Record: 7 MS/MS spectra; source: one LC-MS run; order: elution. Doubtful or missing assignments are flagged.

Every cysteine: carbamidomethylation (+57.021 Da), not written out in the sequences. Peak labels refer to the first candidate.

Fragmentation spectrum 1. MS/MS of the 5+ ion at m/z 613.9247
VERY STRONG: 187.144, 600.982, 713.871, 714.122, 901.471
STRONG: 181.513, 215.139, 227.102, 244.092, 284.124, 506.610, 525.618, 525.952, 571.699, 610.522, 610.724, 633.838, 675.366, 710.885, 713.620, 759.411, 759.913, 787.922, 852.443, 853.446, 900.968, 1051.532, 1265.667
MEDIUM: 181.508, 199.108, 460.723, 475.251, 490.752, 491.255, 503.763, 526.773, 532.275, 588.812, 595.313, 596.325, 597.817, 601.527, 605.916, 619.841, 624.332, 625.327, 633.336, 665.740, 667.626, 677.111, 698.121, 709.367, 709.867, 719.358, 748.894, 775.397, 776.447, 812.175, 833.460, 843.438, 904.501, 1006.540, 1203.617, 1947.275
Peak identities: 776.447: y7, 1006.540: y9 +TE, 675.366: y13 2+, 710.885: y14 2+ +A, 759.411: y15 2+ +P, 506.610: y15 3+, 787.922: y16 2+ +G, 525.618: y16 3+, 852.443: y17 2+ +E, 900.968: y18 2+ +P, 600.982: y18 3+, 215.139: b2 +TL, 597.817: b12 2+, 1265.667: b13 +A, 633.336: b13 2+, 843.438: y17-H2O 2+, 475.251: b9-H2O 2+, 588.812: b12-H2O 2+, 624.332: b13-H2O 2+, 187.144: a2, 610.522: prec-NH3 5+, 199.108: internal-PE-CO, 227.102: internal-PE, 284.124: internal-PEG, 525.952: y16 3+ iso1, 610.724: prec-NH3 5+ iso1, 633.838: b13 2+ iso1, 759.913: y15 2+ iso1, 901.471: y18 2+ iso1
Ranking:
1. TLM[+15.9949]GAIHLNLGGAPEGPAGTGKTETTKDLAK 45%
2. TLM[+15.9949]GALHLNLGGAPEGPAGTGKTETTKDLAK 45%

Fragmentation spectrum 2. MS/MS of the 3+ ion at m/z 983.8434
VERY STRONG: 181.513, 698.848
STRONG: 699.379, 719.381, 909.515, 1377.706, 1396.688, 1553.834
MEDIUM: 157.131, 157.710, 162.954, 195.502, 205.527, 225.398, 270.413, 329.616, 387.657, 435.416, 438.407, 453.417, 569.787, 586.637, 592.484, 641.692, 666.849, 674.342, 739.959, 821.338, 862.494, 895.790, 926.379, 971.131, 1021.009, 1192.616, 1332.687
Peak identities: 699.379: y7, 909.515: y9 +PL, 1396.688: y14, 698.848: y14 2+, 1553.834: b15, 1021.009: b20 2+, 1332.687: y14-CH4SO, 666.849: y14-CH4SO 2+, 719.381: b14-NH3 2+
Ranking:
1. VPISDIMRPGSSLTVPGEGM[+15.9949]PLPATPSAR 60%

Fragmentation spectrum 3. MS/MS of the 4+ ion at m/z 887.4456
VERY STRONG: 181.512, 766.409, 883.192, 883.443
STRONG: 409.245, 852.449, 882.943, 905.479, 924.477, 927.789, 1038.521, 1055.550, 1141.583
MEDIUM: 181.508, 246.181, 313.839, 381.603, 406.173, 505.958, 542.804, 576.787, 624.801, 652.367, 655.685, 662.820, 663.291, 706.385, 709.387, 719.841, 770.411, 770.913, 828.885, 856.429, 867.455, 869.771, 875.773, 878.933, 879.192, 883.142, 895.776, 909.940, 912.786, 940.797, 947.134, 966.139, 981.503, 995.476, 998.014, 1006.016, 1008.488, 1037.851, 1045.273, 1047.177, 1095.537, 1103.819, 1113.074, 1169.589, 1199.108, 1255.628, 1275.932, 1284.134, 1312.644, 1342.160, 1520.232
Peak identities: 246.181: y2 +VK, 409.245: y3 +Y, 652.367: y6 +SGV, 709.387: y7 +G, 766.409: y8 +G, 867.455: y9 +T, 924.477: y10 +G, 981.503: y11 +G, 1038.521: y12 +G, 1095.537: y13 +G, 576.787: y14 2+ +G, 770.411: b13 2+, 905.479: b17 2+, 1006.016: b20 2+ +SGG, 1055.550: b21 2+ +V, 1169.589: b25 2+, 927.789: b32 3+, 1520.232: b36 2+, 624.801: y16-H2O 2+, 909.940: y24-H2O 2+, 995.476: y27-H2O 2+, 882.943: prec-H2O 4+, 883.192: prec-NH3 4+, 770.913: b13 2+ iso1, 883.443: prec-NH3 4+ iso1
Ranking:
1. LRKDDVLGWDDLLGGGVSGGVGGGGGGGGGGTGGSGVYVK 90%
Mass error: +1.0 ppm
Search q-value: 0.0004
Protein's organism: Chlamydomonas reinhardtii

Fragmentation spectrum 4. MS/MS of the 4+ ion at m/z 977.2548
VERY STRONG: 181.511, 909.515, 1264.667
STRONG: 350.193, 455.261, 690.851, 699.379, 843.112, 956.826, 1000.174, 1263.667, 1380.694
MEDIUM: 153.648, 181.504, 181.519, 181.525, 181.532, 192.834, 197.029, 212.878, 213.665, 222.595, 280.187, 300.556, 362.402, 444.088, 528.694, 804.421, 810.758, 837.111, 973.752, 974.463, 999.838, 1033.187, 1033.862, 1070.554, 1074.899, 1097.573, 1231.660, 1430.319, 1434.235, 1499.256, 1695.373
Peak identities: 699.379: y7, 350.193: y7 2+, 909.515: y9 +PL, 455.261: y9 2+, 1097.573: y11 +GM, 1380.694: y14 +PGE, 690.851: y14 2+, 1263.667: b23 2+, 1499.256: b28 2+, 999.838: b28 3+
Ranking:
1. TLDDRDLKVPISDIM[+15.9949]RPGSSLTVPGEGMPLPATPSAR 60%

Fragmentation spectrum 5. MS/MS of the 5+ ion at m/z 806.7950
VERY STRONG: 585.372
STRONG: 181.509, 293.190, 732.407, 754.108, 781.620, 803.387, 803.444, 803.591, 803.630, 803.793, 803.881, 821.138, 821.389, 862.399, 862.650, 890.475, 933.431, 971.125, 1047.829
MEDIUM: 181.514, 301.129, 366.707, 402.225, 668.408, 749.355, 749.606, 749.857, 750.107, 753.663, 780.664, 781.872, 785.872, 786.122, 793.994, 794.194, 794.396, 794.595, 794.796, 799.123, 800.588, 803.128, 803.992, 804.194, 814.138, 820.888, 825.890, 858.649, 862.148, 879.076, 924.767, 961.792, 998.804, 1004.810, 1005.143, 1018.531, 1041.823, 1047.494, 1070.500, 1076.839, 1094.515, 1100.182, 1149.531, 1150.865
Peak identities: 585.372: y5, 293.190: y5 2+, 732.407: y6 +M[+15.9949], 366.707: y6 2+, 803.444: y7 +A, 402.225: y7 2+, 890.475: y8 +S, 1018.531: y9 +Q, 301.129: b2 +HY, 879.076: b23 3+, 933.431: b24 3+ +Y, 971.125: b25 3+ +L, 1004.810: b26 3+ +T, 1047.494: b27 3+ +Q, 1100.182: b29 3+ +SA, 668.408: y6-CH4SO, 793.994: prec-CH4SO 5+, 803.387: prec-NH3 5+, 794.194: prec-CH4SO 5+ iso1, 794.396: prec-CH4SO 5+ iso2, 794.595: prec-CH4SO 5+ iso3, 803.591: prec-NH3 5+ iso1, 803.793: prec-NH3 5+ iso2, 803.992: prec-NH3 5+ iso3, 1005.143: b26 3+ iso1, 1047.829: b27 3+ iso1
Ranking:
1. HYDLTEDTQDFIGHALALHRDDAYLTQSAM[+15.9949]PTVLR 90%
Mass error: +1.5 ppm
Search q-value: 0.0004
Protein's organism: Chlamydomonas reinhardtii

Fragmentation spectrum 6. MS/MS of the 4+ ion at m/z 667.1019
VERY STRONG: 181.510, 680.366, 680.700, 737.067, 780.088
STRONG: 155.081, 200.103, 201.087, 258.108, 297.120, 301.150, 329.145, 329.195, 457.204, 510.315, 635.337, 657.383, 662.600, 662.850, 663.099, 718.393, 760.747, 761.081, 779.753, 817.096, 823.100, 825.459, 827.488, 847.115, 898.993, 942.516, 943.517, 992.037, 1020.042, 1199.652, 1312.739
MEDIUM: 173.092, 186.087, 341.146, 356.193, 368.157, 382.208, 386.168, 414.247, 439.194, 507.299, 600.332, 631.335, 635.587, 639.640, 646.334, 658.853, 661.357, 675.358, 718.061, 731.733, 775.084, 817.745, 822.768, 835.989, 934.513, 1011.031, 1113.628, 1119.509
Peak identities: 510.315: y4, 657.383: y5 +F, 329.195: y5 2+, 827.488: y7 +GI, 414.247: y7 2+, 942.516: y8 +D, 1199.652: y11 +SAV, 600.332: y11 2+, 1312.739: y12 +I, 825.459: y15 2+ +LSH, 898.993: y16 2+ +F, 934.513: y17 2+ +A, 661.357: y18 3+ +N, 1020.042: y19 2+ +G, 680.366: y19 3+, 718.061: y20 3+ +L, 737.067: y21 3+ +G, 760.747: y22 3+ +A, 779.753: y23 3+ +G, 822.768: y24 3+ +E, 200.103: b3 +GAA, 329.145: b4 +E, 386.168: b5 +G, 457.204: b6 +A, 1011.031: y19-H2O 2+, 368.157: b5-H2O, 439.194: b6-H2O, 301.150: a4, 662.600: prec-H2O 4+, 662.850: prec-NH3 4+, 173.092: internal-AE-CO, 186.087: internal-NA, 201.087: internal-AE, 258.108: internal-AEG, 356.193: internal-LGNA, 663.099: prec-NH3 4+ iso1, 680.700: y19 3+ iso1, 718.393: y20 3+ iso1, 761.081: y22 3+ iso1, 780.088: y23 3+ iso1, 823.100: y24 3+ iso1, 943.517: y8 iso1
Ranking:
1. GAAEGAGLGNAFLSHISAVDGIFHVVR 99%
Mass error: +0.5 ppm
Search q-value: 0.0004
Protein's organism: Chlamydomonas reinhardtii

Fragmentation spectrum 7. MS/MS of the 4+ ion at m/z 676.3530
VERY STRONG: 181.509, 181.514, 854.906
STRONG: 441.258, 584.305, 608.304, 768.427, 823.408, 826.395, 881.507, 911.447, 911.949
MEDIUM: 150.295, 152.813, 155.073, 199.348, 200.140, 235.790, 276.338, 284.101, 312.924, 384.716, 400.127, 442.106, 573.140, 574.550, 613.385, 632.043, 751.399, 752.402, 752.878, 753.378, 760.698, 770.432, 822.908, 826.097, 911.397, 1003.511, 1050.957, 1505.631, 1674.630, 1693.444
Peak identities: 752.878: y13 2+, 826.395: y14 2+ +M[+15.9949], 854.906: y15 2+ +G, 911.447: y16 2+ +L, 1003.511: y18 2+ +AI, 584.305: b5, 768.427: b7 +IA, 881.507: b8 +I, 822.908: y15-CH4SO 2+, 751.399: b7-NH3, 200.140: a2, 753.378: y13 2+ iso1, 911.949: y16 2+ iso1
Ranking:
1. NLQDIIAILGM[+15.9949]DELSEEDKLTVAR 90%
Mass error: -0.6 ppm
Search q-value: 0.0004
Protein's organism: Chlamydomonas reinhardtii

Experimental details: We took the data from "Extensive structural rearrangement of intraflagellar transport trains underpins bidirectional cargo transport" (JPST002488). The sample under study is from Chlamydomonas reinhardtii. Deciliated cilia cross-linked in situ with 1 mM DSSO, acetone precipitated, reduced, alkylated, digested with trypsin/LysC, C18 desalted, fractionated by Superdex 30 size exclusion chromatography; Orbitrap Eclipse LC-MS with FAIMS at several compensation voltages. Experimental condition: strain: CC-4422 (dhc1b-3, mt+); genotype: dhc1b-3 temperature-sensitive dynein-2 heavy chain mutant; material: cilia; treatment: 34 °C for 10 hours, in situ DSSO cross-linking; medium: Tris-acetate-phosphate (TAP); extract: DSSO cross-linked peptides, size exclusion chromatography fraction; fraction: SEC A4. Proteins were subjected to digestion with trypsin. Mass spectrometer used: Orbitrap Eclipse.